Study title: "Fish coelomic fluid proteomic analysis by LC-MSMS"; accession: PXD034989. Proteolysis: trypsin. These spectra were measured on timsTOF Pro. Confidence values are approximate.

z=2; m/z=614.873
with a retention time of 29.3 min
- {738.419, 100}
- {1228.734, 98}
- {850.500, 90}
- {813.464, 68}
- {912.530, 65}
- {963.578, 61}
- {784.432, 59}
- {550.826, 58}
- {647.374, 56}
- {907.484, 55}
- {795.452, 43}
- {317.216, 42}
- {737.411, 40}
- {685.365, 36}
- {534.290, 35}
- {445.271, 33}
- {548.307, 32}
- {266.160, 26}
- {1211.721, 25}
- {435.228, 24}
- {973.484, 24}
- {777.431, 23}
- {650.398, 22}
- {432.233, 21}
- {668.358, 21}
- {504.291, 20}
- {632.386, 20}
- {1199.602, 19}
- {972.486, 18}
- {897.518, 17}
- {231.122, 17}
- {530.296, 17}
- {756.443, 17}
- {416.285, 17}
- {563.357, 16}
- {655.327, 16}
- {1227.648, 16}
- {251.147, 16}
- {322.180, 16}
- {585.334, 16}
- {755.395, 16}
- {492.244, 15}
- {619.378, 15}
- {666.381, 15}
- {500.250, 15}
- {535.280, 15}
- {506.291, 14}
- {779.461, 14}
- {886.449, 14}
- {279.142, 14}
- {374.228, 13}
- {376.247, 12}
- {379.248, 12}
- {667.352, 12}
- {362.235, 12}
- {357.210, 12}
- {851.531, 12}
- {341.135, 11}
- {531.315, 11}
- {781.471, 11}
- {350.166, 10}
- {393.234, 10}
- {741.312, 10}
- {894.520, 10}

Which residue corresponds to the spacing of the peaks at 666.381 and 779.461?
The gap is 113.080, which matches leucine or isoleucine (L/I), residue mass 113.084.

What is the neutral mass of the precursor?
1227.731 Da = 2 × (m/z − 1.00728).

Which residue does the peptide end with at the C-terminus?
Residue: lysine (K).

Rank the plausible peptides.
KHIALSYVIGK
Certainty: 0.99
Alternative assignments: -

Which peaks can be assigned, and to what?
266.160 b2 | 317.216 y3 | 379.248 b3 | 416.285 y4 | 550.826 y10++ | 563.357 b5 | 632.386 b6-H2O | 650.398 b6 | 666.381 y6 | 779.461 y7 | 795.452 b7-H2O | 813.464 b7 | 850.500 y8 | 894.520 b8-H2O | 912.530 b8 | 963.578 y9 | 1228.734 p